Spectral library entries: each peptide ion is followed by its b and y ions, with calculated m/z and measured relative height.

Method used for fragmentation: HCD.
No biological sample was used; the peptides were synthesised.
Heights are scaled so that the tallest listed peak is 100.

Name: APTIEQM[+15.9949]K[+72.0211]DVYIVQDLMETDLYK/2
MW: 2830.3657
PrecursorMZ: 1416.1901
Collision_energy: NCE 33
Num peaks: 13
169.097 32 b2
270.145 70 b3
310.176 24 y2
423.260 24 y3
639.335 29 y5
899.418 37 y7
1012.502 52 y8
1102.509 64 b9
1201.577 33 b10
1255.588 33 y10
1354.656 100 y11
1467.740 42 y12
1630.803 76 y13

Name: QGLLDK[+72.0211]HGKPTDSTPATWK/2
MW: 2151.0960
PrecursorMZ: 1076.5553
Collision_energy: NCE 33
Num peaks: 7
333.192 31 y2
434.240 34 y3
602.330 100 y5
790.409 35 y7
813.418 32 y14^2+
1103.537 79 y10
1288.653 64 y12

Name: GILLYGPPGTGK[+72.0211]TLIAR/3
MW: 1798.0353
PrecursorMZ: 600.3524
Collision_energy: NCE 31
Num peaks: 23
171.113 71 b2
175.119 20 y1
246.156 24 y2
284.197 100 b3
359.240 28 y3
397.281 16 b4
466.282 2 y8^2+
472.324 23 y4
543.319 7 y10^2+
573.372 43 y5
591.846 25 y11^2+
617.366 5 b6
620.356 1 y12^2+
701.888 1 y13^2+
714.419 1 b7
773.488 3 y6
830.509 8 y7
868.493 1 b9
871.514 1 y16^2+
931.557 9 y8
969.540 1 b10
988.579 9 y9
1085.631 15 y10

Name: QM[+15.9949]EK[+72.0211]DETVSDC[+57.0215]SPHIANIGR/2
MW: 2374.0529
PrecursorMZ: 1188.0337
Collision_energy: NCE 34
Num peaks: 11
175.119 32 y1
232.140 40 y2
276.101 30 b2
345.224 31 y3
405.144 29 b3
459.267 42 y4
530.305 100 y5
643.389 44 y6
780.448 15 y7
877.500 94 y8
964.532 15 y9

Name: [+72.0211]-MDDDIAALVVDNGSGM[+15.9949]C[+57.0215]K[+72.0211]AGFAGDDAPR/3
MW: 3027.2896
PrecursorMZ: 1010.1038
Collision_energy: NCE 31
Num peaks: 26
175.119 12 y1
272.172 100 y2
343.209 46 y3
458.236 27 y4
588.786 1 y11^2+
630.284 73 y6
668.801 1 y12^2+
701.321 58 y7
848.390 20 y8
905.411 81 y9
917.392 1 b8
976.448 44 y10
1026.932 1 b18^2+
1056.460 1 y20^2+
1115.529 1 b10
1148.520 1 y22^2+
1176.564 7 y11
1228.524 1 b23^2+
1230.556 2 b11
1286.038 1 b24^2+
1336.595 1 y12
1488.652 1 b14
1540.652 1 y14
1684.705 1 y16
1692.709 1 b16
2052.856 1 b18

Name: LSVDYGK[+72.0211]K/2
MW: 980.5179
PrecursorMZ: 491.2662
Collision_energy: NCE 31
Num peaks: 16
147.113 10 y1
201.123 63 b2
284.160 1 y4^2+
300.192 1 b3
341.674 1 y5^2+
347.229 17 y2
391.208 4 y6^2+
404.250 41 y3
415.219 6 b4
567.314 81 y4
578.282 1 b5
635.304 5 b6
682.341 93 y5
781.409 85 y6
835.420 1 b7
868.441 100 y7

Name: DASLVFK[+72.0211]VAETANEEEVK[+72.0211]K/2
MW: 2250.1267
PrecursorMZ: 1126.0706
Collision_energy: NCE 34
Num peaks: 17
147.113 53 y1
187.071 38 b2
274.103 84 b3
347.229 100 y2
387.187 79 b4
446.297 44 y3
486.256 66 b5
633.324 23 b6
704.383 34 y5
838.904 24 b15^2+
947.468 41 y7
1018.505 42 y8
1119.553 42 y9
1248.595 47 y10
1319.633 94 y11
1418.701 68 y12
1418.716 68 b13

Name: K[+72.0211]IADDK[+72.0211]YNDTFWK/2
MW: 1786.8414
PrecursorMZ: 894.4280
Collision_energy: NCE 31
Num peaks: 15
147.113 100 y1
314.207 82 b2
333.192 45 y2
385.245 23 b3
480.261 15 y3
500.271 18 b4
581.308 10 y4
615.298 25 b5
696.335 6 y5
810.378 40 y6
815.415 10 b6
973.441 23 y7
1288.584 12 y9
1403.611 5 y10
1474.649 33 y11

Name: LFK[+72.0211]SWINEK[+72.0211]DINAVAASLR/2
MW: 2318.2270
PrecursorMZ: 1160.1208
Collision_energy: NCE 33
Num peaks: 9
175.119 88 y1
261.160 57 b2
288.203 36 y2
616.378 27 y6
687.415 41 y7
703.354 21 b10^2+
801.458 100 y8
914.542 77 y9
1585.854 29 y14

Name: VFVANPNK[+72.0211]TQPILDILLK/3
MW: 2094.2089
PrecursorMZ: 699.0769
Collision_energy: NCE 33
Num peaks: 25
147.113 8 y1
187.144 1 y3^2+
247.144 63 b2
260.197 9 y2
346.213 17 b3
373.281 10 y3
417.250 6 b4
462.810 14 y8^2+
471.756 3 b8^2+
486.365 11 y4
531.293 13 b5
601.392 10 y5
628.345 1 b6
714.476 24 y6
742.388 3 b7
782.969 9 y13^2+
827.560 9 y7
924.613 100 y8
942.504 5 b8
1043.552 2 b9
1052.671 8 y9
1153.719 15 y10
1171.611 1 b10
1353.835 2 y11
1467.878 1 y12

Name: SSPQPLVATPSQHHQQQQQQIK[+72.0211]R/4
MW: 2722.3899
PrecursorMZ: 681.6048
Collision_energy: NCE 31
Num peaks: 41
175.071 32 b2
175.119 18 y1
244.663 3 y3^2+
272.124 1 b3
372.722 6 y5^2+
375.235 13 y2
400.183 10 b4
436.751 1 y6^2+
488.319 22 y3
497.235 3 b5
500.780 1 y7^2+
564.810 2 y8^2+
575.289 5 b16^3+
610.320 4 b6
614.982 26 y14^3+
616.378 23 y4
628.839 2 y9^2+
648.665 14 y15^3+
697.368 15 y10^2+
703.347 2 b19^3+
705.367 10 y17^3+
709.388 1 b7
744.436 16 y5
765.898 10 y11^2+
775.412 70 y19^3+
780.425 1 b8
829.927 5 y12^2+
872.495 12 y6
873.443 6 y13^2+
921.970 100 y14^2+
972.493 14 y15^2+
990.488 1 b18^2+
1000.553 6 y7
1008.012 53 y16^2+
1057.546 40 y17^2+
1114.088 6 y18^2+
1128.612 3 y8
1162.615 42 y19^2+
1256.671 9 y9
1393.729 6 y10
1530.788 1 y11